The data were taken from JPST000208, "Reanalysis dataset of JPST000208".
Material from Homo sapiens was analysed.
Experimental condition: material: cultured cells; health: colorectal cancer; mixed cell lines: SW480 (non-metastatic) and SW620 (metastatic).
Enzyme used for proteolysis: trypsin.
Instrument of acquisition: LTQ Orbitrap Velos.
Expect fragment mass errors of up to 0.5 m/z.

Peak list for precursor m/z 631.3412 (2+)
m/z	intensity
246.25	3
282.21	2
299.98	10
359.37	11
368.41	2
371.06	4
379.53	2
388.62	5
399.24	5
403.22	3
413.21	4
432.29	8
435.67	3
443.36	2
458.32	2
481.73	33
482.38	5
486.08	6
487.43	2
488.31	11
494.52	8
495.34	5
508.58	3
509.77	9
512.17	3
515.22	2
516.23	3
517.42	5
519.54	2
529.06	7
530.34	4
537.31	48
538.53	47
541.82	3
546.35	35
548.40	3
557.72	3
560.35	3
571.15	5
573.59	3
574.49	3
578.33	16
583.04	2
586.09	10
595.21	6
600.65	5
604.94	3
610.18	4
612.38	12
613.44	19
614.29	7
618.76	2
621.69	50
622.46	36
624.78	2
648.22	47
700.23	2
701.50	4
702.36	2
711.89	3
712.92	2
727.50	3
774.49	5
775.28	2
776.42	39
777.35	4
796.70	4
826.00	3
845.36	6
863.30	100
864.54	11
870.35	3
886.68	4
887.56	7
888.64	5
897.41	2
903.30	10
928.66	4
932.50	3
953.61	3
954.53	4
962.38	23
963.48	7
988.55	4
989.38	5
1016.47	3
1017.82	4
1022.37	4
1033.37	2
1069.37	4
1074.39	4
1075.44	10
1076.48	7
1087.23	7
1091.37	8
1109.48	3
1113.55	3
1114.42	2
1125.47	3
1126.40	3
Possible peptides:
#1 GLEVSKC[Carbamidomethyl]EIAR	90%
Formula: C52H92N16O18S
Calculated monoisotopic mass: 1260.6496 Da
Backbone bonds with an ion: 8 of 10
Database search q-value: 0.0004
Taxon: Homo sapiens
Measured neutral mass: 1260.668 Da
Order taken from the database: G1-L2, A10-R11
Peak labels: {"y3": 359.37, "y4": 488.31, "y5": 648.22, "y6": 776.42, "y7": 863.30, "y8": 962.38, "y8 2+": 481.73, "y9": 1091.37, "y9 2+": 546.35, "b3": 299.98, "b4": 399.24, "b5": 486.08, "b8": 903.30, "b9": 1016.47, "y7-H2O": 845.36, "y9-H2O 2+": 537.31, "b10-H2O": 1069.37, "y6 isotope": 777.35, "y8 isotope": 963.48}